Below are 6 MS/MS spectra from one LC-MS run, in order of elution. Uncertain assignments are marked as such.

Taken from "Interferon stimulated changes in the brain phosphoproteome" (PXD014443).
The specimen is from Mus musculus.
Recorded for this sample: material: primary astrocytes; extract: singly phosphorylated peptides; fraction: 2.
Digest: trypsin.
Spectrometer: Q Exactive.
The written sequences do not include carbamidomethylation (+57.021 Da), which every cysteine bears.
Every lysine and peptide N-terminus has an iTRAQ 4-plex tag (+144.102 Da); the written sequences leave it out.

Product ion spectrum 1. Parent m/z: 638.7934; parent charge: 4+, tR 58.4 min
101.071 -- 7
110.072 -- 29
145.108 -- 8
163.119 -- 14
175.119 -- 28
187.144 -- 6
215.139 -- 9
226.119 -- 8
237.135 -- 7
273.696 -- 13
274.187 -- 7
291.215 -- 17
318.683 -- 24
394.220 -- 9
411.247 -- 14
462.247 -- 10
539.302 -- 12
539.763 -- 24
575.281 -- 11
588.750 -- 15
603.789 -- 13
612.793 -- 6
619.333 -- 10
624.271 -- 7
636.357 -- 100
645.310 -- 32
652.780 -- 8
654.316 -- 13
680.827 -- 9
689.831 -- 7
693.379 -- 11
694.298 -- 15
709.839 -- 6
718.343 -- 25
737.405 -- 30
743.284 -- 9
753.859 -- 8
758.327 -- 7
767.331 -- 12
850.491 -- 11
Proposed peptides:
  S[Phospho]HSRQAS[Phospho]TDAGTAGALTPQHVR (25%)
  S[Phospho]HSRQAST[Phospho]DAGTAGALTPQHVR (15%)
  S[Phospho]HS[Phospho]RQASTDAGTAGALTPQHVR (15%)
  SHS[Phospho]RQAS[Phospho]TDAGTAGALTPQHVR (15%)
Peak assignments for the first candidate:
- 101.071: Imm-Q
- 110.072: Imm-H
- 145.108: tag ion
- 175.119: y1
- 187.144: internal LT-CO
- 215.139: internal LT
- 226.119: internal PQ
- 237.135: internal HV
- 274.187: y2
- 318.683: y5++
- 394.220: y3-NH3
- 411.247: y3
- 462.247: internal PQHV
- 539.302: y4
- 588.750: b9-H3PO4++
- 619.333: y5-NH3
- 624.271: b10-H3PO4++
- 636.357: y5
- 652.780: b11-H3PO4++
- 737.405: y6
- 743.284: b12-H2O++
- 767.331: b14-H3PO4++
- 850.491: y7

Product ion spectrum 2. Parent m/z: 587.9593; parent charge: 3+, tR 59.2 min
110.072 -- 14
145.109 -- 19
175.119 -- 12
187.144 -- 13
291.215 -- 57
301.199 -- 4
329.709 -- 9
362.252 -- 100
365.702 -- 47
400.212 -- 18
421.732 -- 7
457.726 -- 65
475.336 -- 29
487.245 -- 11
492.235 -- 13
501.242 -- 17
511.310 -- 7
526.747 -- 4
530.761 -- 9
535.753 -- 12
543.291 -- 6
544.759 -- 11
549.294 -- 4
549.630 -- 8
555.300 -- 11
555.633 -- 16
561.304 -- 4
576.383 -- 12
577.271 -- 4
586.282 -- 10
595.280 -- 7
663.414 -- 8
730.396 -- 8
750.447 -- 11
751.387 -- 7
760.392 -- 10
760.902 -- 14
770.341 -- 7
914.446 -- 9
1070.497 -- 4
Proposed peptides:
  LNRSDS[Phospho]DSSTLAK (99%)
Formula: C63[13C]6H121N20[15N]2O29P | Precursor error: +0.6 ppm | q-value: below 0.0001 | Residues whose order the peaks leave open: L1-D5, S6-D7
Peak assignments:
- 145.109: tag ion
- 291.215: y1
- 362.252: y2
- 365.702: b5++
- 400.212: b6-H3PO4++
- 457.726: b7-H3PO4++
- 475.336: y3
- 501.242: b8-H3PO4++
- 511.310: b3-NH3
- 544.759: b9-H3PO4++
- 555.300: p-H3PO4+++
- 555.633: p-H3PO4+++ isotope
- 576.383: y4
- 595.280: b10-H3PO4++
- 663.414: y5
- 730.396: b5
- 750.447: y6
- 914.446: b7-H3PO4

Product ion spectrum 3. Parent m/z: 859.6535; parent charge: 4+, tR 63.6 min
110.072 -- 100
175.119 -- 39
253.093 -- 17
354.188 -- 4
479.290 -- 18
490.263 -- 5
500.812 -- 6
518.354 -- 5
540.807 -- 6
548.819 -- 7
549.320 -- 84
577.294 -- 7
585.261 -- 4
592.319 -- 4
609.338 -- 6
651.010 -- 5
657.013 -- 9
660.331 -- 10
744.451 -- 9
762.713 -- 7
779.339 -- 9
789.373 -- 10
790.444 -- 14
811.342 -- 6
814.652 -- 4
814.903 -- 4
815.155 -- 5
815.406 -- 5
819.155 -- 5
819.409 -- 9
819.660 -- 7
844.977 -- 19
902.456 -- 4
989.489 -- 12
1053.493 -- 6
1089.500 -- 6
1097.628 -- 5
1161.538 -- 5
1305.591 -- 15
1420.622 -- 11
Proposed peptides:
  KTPEGRAS[Phospho]PALGSGHHDGSGDSLEM[Oxidation]SSLDR (90%)
Formula: C131[13C]6H224N43[15N]2O54PS | Precursor error: +2.4 ppm | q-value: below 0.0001 | Residues whose order the peaks leave open: K1-T2, P3-E4, G5-R6, A7-H15, H16-D21, S22-M25, S27-D29
Peak assignments:
- 110.072: Imm-H
- 175.119: y1
- 253.093: internal HD
- 479.290: b6++
- 490.263: y4
- 518.354: b2
- 549.320: b8-H3PO4++
- 577.294: y5
- 660.331: y6-CH4SO
- 744.451: b4
- 779.339: y15-CH4SO++
- 789.373: y7-CH4SO
- 790.444: b14-H3PO4++
- 811.342: y15++
- 902.456: y8-CH4SO
- 989.489: y9-CH4SO
- 1053.493: y9
- 1097.628: b8-H3PO4
- 1161.538: y11-CH4SO
- 1305.591: y13-CH4SO
- 1420.622: y14-CH4SO

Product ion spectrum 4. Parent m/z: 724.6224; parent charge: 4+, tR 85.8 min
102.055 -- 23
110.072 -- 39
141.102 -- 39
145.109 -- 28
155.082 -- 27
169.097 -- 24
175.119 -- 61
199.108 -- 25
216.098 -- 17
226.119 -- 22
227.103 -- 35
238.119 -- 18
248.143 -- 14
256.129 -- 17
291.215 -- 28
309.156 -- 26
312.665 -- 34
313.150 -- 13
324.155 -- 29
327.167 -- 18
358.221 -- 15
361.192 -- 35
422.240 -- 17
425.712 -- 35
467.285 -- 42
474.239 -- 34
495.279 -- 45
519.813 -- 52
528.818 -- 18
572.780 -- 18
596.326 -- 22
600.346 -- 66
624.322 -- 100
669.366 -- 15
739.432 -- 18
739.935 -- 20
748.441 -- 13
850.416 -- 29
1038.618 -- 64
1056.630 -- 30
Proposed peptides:
  VNHEPEPASGASPGATIPKS[Phospho]PSQLR (80%)
Peak assignments:
- 102.055: Imm-E
- 110.072: Imm-H
- 141.102: internal PA-CO
- 145.109: tag ion
- 155.082: internal PG
- 169.097: internal PA
- 175.119: y1
- 199.108: internal EP-CO
- 216.098: internal SQ
- 226.119: internal PGA
- 227.103: internal EP
- 238.119: internal PAS-H2O
- 248.143: b3++
- 256.129: internal PAS
- 312.665: b4++
- 313.150: internal PSQ
- 324.155: internal PEP
- 327.167: internal PGAT
- 358.221: b2
- 361.192: b5++
- 425.712: b6++
- 467.285: a3
- 474.239: b7++
- 495.279: b3
- 519.813: y8-H3PO4++
- 572.780: b10-H2O++
- 596.326: a4
- 600.346: y5
- 624.322: b4
- 669.366: y6-H3PO4
- 739.432: y13-H3PO4++
- 739.935: y13-H3PO4++ isotope
- 850.416: b6
- 1038.618: y8-H3PO4

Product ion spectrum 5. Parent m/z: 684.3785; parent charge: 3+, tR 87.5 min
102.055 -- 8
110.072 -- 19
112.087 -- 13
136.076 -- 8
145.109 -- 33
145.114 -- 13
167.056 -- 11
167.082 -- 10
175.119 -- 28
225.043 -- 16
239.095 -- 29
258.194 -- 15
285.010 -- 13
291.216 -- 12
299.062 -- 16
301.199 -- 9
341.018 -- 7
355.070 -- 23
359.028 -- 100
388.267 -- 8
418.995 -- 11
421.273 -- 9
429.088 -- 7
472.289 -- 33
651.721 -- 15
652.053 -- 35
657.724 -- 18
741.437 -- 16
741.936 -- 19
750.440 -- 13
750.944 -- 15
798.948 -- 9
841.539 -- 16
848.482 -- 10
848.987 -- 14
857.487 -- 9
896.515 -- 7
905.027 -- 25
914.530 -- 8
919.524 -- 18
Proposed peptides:
  LVDSLSQRS[Phospho]PKPSLR (85%)
Formula: C80[13C]6H152N25[15N]2O28P | Precursor error: -2.1 ppm | Residues whose order the peaks leave open: V2-D3, S4-S9, P10-L14
Peak assignments:
- 112.087: Imm-R-NH3
- 145.109: tag ion
- 175.119: y1
- 258.194: b1
- 421.273: y6++
- 472.289: b3
- 651.721: p-H3PO4+++
- 652.053: p-H3PO4+++ isotope
- 798.948: y13-H3PO4++
- 841.539: y6
- 848.482: y14-H3PO4++
- 848.987: y14-H3PO4++ isotope

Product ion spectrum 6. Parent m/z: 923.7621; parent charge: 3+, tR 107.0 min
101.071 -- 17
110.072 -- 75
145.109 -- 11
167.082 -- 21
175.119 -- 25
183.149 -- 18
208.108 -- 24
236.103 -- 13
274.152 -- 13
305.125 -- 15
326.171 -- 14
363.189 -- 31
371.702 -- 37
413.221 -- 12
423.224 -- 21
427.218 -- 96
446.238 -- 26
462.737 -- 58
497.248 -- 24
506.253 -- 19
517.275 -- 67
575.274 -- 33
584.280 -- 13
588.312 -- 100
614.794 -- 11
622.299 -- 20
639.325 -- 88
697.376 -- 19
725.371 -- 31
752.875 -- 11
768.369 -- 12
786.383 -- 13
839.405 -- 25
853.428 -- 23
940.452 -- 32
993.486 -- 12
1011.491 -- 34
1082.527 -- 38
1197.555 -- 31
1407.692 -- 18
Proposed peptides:
  ETAAAHQAS[Phospho]SSPPIDAATAEPYGFR (80%)
  ETAAAHQASSS[Phospho]PPIDAATAEPYGFR (15%)
Peak assignments for the first candidate:
- 101.071: Imm-Q
- 110.072: Imm-H
- 145.109: tag ion
- 175.119: y1
- 274.152: b1
- 326.171: internal PID
- 363.189: b6++
- 423.224: internal PPID
- 427.218: b7++
- 446.238: b3
- 462.737: b8++
- 497.248: b9-H3PO4++
- 506.253: y9++
- 517.275: b4
- 584.280: b11-H3PO4++
- 588.312: b5
- 622.299: y5-NH3
- 639.325: y5
- 697.376: a6
- 725.371: b6
- 752.875: y14++
- 768.369: y6
- 839.405: y7
- 853.428: b7
- 940.452: y8
- 993.486: b9-H3PO4
- 1011.491: y9
- 1082.527: y10
- 1197.555: y11
- 1407.692: y13